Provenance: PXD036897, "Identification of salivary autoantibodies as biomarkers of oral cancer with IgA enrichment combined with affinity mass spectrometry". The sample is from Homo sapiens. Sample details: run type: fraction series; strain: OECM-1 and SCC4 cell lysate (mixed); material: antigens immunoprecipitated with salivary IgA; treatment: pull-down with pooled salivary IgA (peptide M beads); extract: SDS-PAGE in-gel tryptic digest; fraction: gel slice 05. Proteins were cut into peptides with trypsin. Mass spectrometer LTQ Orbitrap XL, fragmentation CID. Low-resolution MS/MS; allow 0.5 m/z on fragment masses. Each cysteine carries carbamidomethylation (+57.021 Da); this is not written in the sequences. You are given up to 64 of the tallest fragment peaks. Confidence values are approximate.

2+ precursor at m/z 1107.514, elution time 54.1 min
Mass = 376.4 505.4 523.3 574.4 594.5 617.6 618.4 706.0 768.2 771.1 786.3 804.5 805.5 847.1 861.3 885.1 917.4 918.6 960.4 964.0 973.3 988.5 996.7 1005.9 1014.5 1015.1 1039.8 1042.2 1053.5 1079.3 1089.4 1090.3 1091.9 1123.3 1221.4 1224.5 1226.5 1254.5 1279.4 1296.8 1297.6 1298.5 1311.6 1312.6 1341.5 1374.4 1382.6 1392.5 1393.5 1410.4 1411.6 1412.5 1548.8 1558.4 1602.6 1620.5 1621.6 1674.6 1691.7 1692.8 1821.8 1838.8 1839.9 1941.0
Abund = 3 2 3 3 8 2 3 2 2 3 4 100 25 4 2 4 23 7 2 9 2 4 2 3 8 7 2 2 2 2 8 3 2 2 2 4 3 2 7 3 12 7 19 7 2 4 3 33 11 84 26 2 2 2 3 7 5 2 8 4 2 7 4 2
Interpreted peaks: nothing assigned
Best candidate: none found